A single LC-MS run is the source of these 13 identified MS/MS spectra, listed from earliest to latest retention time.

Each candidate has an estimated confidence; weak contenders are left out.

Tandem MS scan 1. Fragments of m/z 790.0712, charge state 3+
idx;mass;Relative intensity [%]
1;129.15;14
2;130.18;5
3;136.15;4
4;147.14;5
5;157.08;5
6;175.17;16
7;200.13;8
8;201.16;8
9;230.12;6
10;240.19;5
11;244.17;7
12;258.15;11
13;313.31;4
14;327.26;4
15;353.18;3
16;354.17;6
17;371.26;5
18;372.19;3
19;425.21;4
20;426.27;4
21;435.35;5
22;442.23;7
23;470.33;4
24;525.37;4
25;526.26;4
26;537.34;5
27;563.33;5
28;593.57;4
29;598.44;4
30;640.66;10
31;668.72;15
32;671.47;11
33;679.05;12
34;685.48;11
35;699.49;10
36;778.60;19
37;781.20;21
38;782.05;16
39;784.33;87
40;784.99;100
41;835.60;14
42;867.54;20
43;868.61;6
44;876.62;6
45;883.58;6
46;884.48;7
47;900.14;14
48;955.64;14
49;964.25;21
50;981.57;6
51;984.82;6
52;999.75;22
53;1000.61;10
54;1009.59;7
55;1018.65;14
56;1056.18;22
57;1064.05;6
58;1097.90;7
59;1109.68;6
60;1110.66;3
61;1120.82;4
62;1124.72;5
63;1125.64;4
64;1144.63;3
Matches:
#1 QELAQEEGINQALREEAQRR | 90%
Explained peaks: 784.33 = precursor-H2O^3, 999.75 = y17^2, 1056.18 = y18^2, 964.25 = y16^2, 867.54 = b8-H2O, 175.17 = y1, 900.14 = y15^2, 835.60 = y14^2, 955.64 = b17^2, 258.15 = b2, 671.47 = a6, 699.49 = b6, 442.23 = b4, 981.57 = b9-NH3, 354.17 = b3-NH3, 868.61 = b8-H2O 13C, 371.26 = b3, 240.19 = b2-H2O, 425.21 = b4-NH3, 1120.82 = y19^2, 313.31 = y2-H2O, 353.18 = b3-H2O

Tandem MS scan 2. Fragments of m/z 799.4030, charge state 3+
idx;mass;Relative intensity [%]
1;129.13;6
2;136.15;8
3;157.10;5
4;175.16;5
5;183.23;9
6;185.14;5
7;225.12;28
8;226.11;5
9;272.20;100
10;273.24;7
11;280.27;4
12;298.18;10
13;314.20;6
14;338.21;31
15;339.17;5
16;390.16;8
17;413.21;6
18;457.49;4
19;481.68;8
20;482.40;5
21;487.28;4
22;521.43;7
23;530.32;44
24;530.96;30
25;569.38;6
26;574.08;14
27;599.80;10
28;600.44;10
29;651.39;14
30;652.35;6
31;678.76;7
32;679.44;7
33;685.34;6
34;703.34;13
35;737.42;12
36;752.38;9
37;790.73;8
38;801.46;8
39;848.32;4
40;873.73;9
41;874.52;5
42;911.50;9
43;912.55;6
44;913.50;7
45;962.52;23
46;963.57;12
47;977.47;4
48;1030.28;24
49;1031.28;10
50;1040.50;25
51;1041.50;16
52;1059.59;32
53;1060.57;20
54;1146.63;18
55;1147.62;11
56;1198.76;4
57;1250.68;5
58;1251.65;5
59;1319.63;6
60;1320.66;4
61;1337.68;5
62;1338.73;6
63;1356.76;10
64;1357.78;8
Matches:
#1 SHIPSEPYEPISPPQGPAVHEK | 99%
Explained peaks: 530.32 = y10^2, 1059.59 = y10, 338.21 = b3, 225.12 = b2, 1040.50 = b9, 1030.28 = y19^2, 962.52 = y9, 1060.57 = y10 13C, 1146.63 = y11, 1041.50 = b9 13C, 651.39 = b6, 574.08 = y11^2, 963.57 = y9 13C, 737.42 = y7, 1147.62 = y11 13C, 1356.76 = y13, 873.73 = y16^2, 911.50 = b8, 481.68 = y9^2, 136.15 = imm. Y, 1357.78 = y13 13C, 129.13 = y1-H2O, 569.38 = b10^2, 1319.63 = b12-H2O, 1338.73 = y13-H2O, 912.55 = b8 13C, 413.21 = y3, 652.35 = b6 13C, 1337.68 = b12, 1250.68 = b11, 1251.65 = b11 13C, 1320.66 = b12-H2O 13C

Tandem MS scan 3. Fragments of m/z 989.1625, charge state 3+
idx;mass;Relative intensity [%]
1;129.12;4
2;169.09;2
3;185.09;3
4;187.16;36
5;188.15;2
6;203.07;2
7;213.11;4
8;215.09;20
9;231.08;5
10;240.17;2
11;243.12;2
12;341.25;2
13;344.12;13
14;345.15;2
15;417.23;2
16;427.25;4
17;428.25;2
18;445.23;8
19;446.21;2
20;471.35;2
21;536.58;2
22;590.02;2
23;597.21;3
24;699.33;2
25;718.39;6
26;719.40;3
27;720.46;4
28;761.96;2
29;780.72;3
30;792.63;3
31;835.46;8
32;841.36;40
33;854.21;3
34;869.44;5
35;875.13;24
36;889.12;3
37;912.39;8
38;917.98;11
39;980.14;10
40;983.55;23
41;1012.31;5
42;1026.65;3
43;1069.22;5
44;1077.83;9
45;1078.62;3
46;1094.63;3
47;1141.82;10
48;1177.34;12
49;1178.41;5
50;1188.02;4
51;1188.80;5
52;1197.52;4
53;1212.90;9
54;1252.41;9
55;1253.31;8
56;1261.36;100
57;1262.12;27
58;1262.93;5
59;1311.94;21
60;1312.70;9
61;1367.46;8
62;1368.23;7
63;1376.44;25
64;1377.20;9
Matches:
#1 TLETPAAQMEGFLNRKHEWEAHNKK | 90%
Explained peaks: 1261.36 = y21^2, 841.36 = y21^3, 187.16 = a2, 1376.44 = y23^2, 875.13 = y22^3, 983.55 = precursor-H2O^3, 1311.94 = y22^2, 215.09 = b2, 344.12 = b3, 1177.34 = y19^2, 917.98 = y23^3, 1141.82 = y18^2, 1252.41 = y21-H2O^2 or y21-NH3^2, 1077.83 = y17^2, 1212.90 = y20^2, 1367.46 = y23-H2O^2 or y23-NH3^2, 912.39 = y7, 445.23 = b4, 1012.31 = y16^2, 427.25 = b4-H2O, 597.21 = y5, 590.02 = y9^2, 446.21 = b4 13C, 428.25 = b4-H2O 13C

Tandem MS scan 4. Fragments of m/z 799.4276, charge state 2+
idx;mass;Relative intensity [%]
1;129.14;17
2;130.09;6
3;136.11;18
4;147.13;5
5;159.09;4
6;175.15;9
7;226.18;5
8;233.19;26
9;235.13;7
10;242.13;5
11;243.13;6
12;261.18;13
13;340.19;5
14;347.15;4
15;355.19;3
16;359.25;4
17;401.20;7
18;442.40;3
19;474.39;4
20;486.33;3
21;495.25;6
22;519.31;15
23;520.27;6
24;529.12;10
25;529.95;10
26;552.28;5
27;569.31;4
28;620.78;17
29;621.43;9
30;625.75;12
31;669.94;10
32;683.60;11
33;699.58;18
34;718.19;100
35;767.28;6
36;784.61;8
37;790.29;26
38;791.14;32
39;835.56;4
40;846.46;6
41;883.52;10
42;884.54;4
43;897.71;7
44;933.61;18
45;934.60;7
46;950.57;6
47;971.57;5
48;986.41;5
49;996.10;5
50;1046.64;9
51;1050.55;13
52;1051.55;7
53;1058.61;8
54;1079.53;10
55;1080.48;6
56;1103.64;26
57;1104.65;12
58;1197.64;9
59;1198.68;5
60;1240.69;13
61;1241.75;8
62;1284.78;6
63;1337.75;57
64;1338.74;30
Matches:
#1 YPPHGISYPVQIAR | 99%
Explained peaks: 718.19 = y13^2, 1337.75 = y12, 1338.74 = y12 13C, 233.19 = a2, 1103.64 = y10, 790.29 = precursor-H2O^2, 933.61 = y8, 620.78 = y11^2 or b11^2, 261.18 = b2, 1240.69 = y11, 1104.65 = y10 13C, 683.60 = y6, 175.15 = y1, 1046.64 = y9, 1241.75 = y11 13C, 934.60 = y8 13C, 495.25 = b4, 846.46 = y7, 243.13 = b2-H2O, 552.28 = b5, 340.19 = b3-H2O, 569.31 = y5-NH3, 359.25 = y3

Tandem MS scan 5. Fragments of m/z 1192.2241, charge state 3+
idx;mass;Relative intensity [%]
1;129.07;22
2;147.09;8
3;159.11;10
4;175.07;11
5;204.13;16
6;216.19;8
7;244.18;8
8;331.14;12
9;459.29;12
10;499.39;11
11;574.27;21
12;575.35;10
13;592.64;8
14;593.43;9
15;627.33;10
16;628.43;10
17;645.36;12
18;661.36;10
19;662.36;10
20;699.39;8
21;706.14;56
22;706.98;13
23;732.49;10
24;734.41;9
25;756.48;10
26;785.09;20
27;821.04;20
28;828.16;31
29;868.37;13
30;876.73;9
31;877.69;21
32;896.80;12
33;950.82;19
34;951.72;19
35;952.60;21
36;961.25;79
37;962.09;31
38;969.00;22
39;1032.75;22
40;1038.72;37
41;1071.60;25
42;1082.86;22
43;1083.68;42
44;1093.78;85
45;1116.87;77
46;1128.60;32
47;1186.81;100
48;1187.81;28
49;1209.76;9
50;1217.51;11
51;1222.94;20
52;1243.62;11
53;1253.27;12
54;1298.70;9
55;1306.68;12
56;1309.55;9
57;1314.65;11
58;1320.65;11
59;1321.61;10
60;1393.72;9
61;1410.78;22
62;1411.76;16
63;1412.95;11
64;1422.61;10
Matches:
#1 SKDKWSTDQEDGSDQDLAGTPELGPQKSPSWGK | 99%
Explained peaks: 706.14 = y13^2, 1071.60 = y10, 1032.75 = b19^2, 1410.78 = y13, 129.07 = y1-H2O, 574.27 = y5, 785.09 = y15^2 or y23-H2O^3, 1411.76 = y13 13C, 204.13 = y2, 645.36 = b5, 459.29 = b4 or y4-H2O, 331.14 = b3, 1320.65 = b11, 1243.62 = b23-H2O^2, 1422.61 = y27^2, 732.49 = b6, 661.36 = y6, 756.48 = y14^2, 575.35 = y5 13C, 159.11 = imm. W, 628.43 = b5-NH3, 1321.61 = b11 13C, 627.33 = b5-H2O, 1393.72 = b26^2 or y13-NH3, 876.73 = y25^3 or y17^2, 216.19 = b2, 147.09 = y1

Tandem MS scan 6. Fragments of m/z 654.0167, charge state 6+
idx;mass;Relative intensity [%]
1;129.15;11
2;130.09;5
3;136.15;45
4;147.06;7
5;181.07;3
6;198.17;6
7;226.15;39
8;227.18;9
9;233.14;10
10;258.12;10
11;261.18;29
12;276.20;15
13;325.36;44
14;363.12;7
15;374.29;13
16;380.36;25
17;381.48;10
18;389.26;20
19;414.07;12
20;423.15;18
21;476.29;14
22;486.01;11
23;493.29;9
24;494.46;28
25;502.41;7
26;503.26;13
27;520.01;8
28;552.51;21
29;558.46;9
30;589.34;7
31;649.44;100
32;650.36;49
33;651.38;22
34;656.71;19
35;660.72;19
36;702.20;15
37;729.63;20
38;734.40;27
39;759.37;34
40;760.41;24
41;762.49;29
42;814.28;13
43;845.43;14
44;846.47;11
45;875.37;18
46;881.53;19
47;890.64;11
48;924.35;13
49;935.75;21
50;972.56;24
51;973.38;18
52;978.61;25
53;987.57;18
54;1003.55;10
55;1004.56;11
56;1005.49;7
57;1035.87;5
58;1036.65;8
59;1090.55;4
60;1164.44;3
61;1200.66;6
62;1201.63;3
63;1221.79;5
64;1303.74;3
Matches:
#1 QNHILKQPALGHPGQRPDKEPNLAYEPQLPYIEK | 90%
Explained peaks: 649.44 = y5, 650.36 = y5 13C, 136.15 = imm. Y, 325.36 = y5^2, 226.15 = b2-NH3, 762.49 = y6, 494.46 = y8^2, 734.40 = b6, 380.36 = b3, 389.26 = y3, 987.57 = y8, 276.20 = y2, 476.29 = b4-NH3, 845.43 = b7-NH3, 129.15 = y1-H2O, 890.64 = y7, 258.12 = y2-H2O, 493.29 = b4, 589.34 = b5-NH3, 363.12 = b3-NH3, 147.06 = y1, 1200.66 = b11, 1201.63 = b11 13C

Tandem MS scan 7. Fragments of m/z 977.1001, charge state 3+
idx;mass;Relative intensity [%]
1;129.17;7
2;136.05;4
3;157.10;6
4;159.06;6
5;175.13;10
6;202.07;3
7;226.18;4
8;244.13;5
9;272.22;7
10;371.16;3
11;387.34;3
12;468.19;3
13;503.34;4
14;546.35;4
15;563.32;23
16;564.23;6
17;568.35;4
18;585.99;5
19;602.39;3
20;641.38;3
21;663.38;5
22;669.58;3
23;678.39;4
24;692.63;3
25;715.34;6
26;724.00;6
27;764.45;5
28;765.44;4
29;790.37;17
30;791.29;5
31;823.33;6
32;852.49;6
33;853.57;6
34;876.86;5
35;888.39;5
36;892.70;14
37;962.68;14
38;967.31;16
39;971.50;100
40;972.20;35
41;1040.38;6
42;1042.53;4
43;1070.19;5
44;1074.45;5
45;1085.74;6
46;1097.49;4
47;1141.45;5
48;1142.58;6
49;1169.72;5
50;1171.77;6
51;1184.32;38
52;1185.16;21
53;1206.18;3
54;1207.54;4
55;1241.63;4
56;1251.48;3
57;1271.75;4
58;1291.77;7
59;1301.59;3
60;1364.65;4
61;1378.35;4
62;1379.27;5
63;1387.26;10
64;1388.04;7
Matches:
#1 RGSFDATGSGFSMTFSSSSYSSSGYGRR | 90%
Explained peaks: 971.50 = precursor-H2O^3, 1184.32 = y23^2, 563.32 = b5, 1387.26 = y27^2, 175.13 = y1, 129.17 = a1, 852.49 = y8-NH3, 564.23 = b5 13C, 1074.45 = b21^2, 1271.75 = b25^2, 136.05 = imm. Y, 1241.63 = y24^2, 1301.59 = b13

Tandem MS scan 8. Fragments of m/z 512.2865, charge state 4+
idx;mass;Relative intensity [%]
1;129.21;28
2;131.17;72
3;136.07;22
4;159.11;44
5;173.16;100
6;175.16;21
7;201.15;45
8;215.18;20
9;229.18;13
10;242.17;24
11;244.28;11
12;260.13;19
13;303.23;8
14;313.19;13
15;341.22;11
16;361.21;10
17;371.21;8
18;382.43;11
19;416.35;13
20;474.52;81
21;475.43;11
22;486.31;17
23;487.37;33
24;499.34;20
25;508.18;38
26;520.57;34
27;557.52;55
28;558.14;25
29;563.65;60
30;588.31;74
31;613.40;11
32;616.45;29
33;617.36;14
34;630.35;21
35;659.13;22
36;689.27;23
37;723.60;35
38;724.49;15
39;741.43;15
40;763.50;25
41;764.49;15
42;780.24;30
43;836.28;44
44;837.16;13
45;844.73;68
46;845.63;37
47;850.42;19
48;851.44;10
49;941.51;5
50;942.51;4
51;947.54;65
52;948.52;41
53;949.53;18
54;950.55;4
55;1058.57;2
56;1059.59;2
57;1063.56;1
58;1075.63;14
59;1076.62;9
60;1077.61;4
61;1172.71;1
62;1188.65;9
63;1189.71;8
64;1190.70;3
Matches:
#1 SATVELEKLQPSFEALKR | 99%
Explained peaks: 474.52 = y8^2, 131.17 = a2, 844.73 = y14^2, 947.54 = y8, 563.65 = y14^3, 159.11 = b2, 948.52 = y8 13C, 508.18 = precursor-H2O^4, 723.60 = y12^2, 520.57 = y13^3, 487.37 = y4, 780.24 = y13^2 or b14^2, 616.45 = y5, 763.50 = y6, 242.17 = b3-H2O, 659.13 = y11^2, 630.35 = y16^3, 175.16 = y1, 260.13 = b3, 850.42 = y7, 486.31 = b9^2, 764.49 = y6 13C, 1075.63 = y9, 617.36 = y5 13C, 416.35 = y3, 244.28 = y4^2, 382.43 = y6^2, 341.22 = b4-H2O, 851.44 = y7 13C, 1076.62 = y9 13C, 1188.65 = y10, 303.23 = y2, 1189.71 = y10 13C, 1058.57 = y9-NH3

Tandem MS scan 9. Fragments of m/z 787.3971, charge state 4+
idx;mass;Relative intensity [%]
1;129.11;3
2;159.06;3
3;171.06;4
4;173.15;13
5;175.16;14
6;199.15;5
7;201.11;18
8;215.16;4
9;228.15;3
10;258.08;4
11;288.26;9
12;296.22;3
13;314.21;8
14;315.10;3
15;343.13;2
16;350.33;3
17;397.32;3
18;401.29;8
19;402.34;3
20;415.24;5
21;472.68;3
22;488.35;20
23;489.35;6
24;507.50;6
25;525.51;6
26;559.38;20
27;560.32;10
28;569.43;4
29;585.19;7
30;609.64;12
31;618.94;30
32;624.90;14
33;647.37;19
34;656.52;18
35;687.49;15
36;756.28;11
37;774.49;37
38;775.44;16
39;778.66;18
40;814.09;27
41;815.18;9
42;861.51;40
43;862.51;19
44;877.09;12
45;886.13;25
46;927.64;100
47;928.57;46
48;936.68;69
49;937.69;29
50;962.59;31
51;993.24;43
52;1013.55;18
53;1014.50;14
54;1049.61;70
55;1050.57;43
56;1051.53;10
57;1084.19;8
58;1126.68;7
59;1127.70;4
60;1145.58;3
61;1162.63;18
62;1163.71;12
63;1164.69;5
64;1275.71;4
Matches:
#1 SLLTQKPHCEETGSDSGTLLSTSSQASLLR | 99%
Explained peaks: 927.64 = b18-H2O^2, 1049.61 = y10, 936.68 = b18^2, 993.24 = b19^2, 1050.57 = y10 13C, 861.51 = y8, 774.49 = y7, 962.59 = y9, 814.09 = b15^2, 886.13 = b17^2, 559.38 = y5, 488.35 = y4, 862.51 = y8 13C, 1162.63 = y11, 201.11 = b2, 775.44 = y7 13C, 687.49 = y6, 624.90 = b18^3 or b11-H2O^2, 175.16 = y1, 173.15 = a2, 1163.71 = y11 13C, 877.09 = b17-H2O^2, 560.32 = y5 13C, 288.26 = y2, 401.29 = y3, 314.21 = b3, 1084.19 = b21-H2O^2, 489.35 = y4 13C, 415.24 = b4, 569.43 = b10^2, 1275.71 = y12, 1145.58 = y11-NH3, 296.22 = b3-H2O, 397.32 = b4-H2O

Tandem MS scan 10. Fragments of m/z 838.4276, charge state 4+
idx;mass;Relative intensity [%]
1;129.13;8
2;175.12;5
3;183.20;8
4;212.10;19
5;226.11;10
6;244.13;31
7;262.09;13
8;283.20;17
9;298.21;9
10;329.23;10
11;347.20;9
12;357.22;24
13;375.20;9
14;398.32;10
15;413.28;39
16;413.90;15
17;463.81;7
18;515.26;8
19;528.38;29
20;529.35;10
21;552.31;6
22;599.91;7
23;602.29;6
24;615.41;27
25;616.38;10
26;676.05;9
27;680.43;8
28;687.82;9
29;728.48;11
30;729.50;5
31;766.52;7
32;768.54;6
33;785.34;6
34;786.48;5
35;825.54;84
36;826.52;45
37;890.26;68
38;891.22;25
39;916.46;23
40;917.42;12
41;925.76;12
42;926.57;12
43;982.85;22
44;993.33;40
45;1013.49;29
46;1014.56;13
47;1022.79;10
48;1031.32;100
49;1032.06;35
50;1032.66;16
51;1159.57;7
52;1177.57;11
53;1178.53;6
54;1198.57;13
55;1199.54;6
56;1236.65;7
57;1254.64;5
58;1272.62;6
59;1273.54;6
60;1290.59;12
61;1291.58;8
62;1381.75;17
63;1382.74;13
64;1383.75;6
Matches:
#1 SSSLPSASGDSSNLPNAPATKPSIASTPLSPQAGR | 90%
Explained peaks: 1031.32 = y21^2, 825.54 = y8, 890.26 = y18^2, 826.52 = y8 13C, 993.33 = y31^3, 413.28 = y4-H2O or y8^2, 244.13 = b3-H2O, 528.38 = y5, 1013.49 = y10, 615.41 = y6, 357.22 = b4-H2O, 982.85 = y20^2, 1381.75 = y14, 262.09 = b3, 1382.74 = y14 13C, 1014.56 = y10 13C, 1290.59 = b14, 926.57 = y9, 925.76 = y19^2, 1177.57 = b13, 728.48 = y7, 529.35 = y5 13C, 616.38 = y6 13C, 375.20 = b4, 347.20 = a4, 687.82 = y21^3, 1291.58 = b14 13C, 463.81 = y9^2, 1159.57 = b13-H2O, 1273.54 = b14-NH3, 1178.53 = b13 13C, 602.29 = a7, 1272.62 = b14-H2O, 729.50 = y7 13C, 1254.64 = b27-H2O^2

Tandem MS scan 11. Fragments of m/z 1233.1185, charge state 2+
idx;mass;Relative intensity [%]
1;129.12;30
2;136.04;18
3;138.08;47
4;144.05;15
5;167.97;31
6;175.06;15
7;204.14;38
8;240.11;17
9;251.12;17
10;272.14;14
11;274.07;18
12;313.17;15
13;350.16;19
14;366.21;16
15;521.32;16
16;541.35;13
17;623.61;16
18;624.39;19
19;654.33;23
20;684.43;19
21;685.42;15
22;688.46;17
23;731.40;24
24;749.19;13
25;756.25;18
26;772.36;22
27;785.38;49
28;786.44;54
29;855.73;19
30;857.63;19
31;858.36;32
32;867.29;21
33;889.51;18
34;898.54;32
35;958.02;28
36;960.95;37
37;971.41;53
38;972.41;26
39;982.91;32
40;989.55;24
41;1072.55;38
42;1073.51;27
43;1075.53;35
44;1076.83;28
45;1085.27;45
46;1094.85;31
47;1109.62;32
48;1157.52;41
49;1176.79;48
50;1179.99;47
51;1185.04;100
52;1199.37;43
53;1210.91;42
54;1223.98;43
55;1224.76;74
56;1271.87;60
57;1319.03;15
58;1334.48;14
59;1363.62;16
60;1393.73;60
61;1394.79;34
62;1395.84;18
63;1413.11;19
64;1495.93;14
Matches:
#1 IPSKDEDADTPSPTLLTYSSSLK | 90%
Explained peaks: 1393.73 = y13, 971.41 = b9, 785.38 = y7 or b7, 1176.79 = y22^2, 1223.98 = precursor-H2O^2, 1072.55 = b10, 1394.79 = y13 13C, 898.54 = y8, 129.12 = y1-H2O, 1073.51 = b10 13C, 972.41 = b9 13C, 684.43 = y6, 136.04 = imm. Y, 889.51 = y17-H2O^2, 688.46 = y13-H2O^2, 521.32 = y5, 541.35 = b5

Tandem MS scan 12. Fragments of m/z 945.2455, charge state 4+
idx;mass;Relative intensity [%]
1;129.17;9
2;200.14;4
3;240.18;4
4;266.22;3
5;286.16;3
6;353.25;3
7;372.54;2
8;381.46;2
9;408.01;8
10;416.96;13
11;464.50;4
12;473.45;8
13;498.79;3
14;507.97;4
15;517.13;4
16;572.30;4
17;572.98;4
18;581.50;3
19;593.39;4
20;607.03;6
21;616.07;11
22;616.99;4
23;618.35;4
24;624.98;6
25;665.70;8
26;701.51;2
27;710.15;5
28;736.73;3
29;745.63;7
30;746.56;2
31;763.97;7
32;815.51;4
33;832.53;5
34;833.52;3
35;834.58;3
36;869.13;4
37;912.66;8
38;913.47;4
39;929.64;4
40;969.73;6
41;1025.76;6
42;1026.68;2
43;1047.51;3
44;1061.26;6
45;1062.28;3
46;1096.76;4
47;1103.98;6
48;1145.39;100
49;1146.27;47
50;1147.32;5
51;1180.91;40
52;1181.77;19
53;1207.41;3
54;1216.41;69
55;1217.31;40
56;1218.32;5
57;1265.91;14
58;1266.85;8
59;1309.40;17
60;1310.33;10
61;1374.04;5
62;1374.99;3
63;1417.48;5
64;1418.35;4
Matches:
#1 QAKPPAPAAISESVAAPAALLSADRGLNSGSEASATSSVK | 90%
Explained peaks: 1145.39 = y24^2, 1216.41 = y26^2, 1180.91 = y25^2, 1309.40 = y28^2, 1265.91 = y27^2, 416.96 = b9^2, 616.07 = b13-H2O^2, 129.17 = y1-H2O, 912.66 = y19^2 or b20-H2O^2, 473.45 = b10^2, 745.63 = b16^2, 1061.26 = y22^2, 1025.76 = y21^2, 624.98 = b13^2, 1417.48 = y30^2, 832.53 = b9, 200.14 = b2, 815.51 = b9-NH3, 593.39 = b6, 1096.76 = y23^2, 581.50 = b12^2, 381.46 = b8^2

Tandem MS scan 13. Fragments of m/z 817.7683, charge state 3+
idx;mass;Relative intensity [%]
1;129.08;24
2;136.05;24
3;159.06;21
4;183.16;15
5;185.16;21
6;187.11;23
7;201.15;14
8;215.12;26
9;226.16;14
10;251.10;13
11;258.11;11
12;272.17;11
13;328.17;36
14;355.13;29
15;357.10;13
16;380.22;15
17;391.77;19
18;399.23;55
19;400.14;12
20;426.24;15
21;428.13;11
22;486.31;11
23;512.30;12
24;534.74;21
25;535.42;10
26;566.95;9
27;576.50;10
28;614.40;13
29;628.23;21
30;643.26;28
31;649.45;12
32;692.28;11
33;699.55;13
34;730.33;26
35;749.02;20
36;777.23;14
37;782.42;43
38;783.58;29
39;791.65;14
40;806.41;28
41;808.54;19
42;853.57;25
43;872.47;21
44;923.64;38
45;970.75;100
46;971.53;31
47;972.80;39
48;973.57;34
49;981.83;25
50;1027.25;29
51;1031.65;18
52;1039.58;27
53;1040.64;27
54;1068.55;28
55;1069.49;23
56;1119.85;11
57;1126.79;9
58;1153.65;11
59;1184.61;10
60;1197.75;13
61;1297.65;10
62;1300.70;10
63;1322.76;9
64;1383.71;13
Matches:
#1 DVLALPIFKQEEPQLSPENGAR | 90%
Explained peaks: 970.75 = y17^2, 399.23 = b4, 328.17 = b3, 971.53 = y9, 1027.25 = y18^2, 643.26 = y6, 1068.55 = y10, 215.12 = b2, 730.33 = y7, 1069.49 = y10 13C, 187.11 = a2, 534.74 = y10^2, 1383.71 = b12, 400.14 = b4 13C, 512.30 = b5, 692.28 = b12^2, 486.31 = y9^2

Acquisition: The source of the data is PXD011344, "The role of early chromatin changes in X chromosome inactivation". The sample comes from Mus musculus. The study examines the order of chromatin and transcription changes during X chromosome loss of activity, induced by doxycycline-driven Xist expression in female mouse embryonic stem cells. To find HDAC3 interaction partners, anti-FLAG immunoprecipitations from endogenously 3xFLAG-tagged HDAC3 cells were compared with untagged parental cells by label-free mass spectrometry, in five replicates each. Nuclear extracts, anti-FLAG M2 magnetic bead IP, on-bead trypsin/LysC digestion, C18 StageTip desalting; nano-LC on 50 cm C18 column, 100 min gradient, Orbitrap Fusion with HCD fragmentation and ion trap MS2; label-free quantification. Conditions of this sample: strain: TX1072 female embryonic stem cell line or derived clone; material: embryonic stem cell nuclear extract; extract: anti-FLAG immunoprecipitation, on-bead digest. The proteins underwent trypsin digestion. MS2 spectra: HCD, acquired on Orbitrap Fusion. Expect fragment mass errors of up to 0.5 m/z.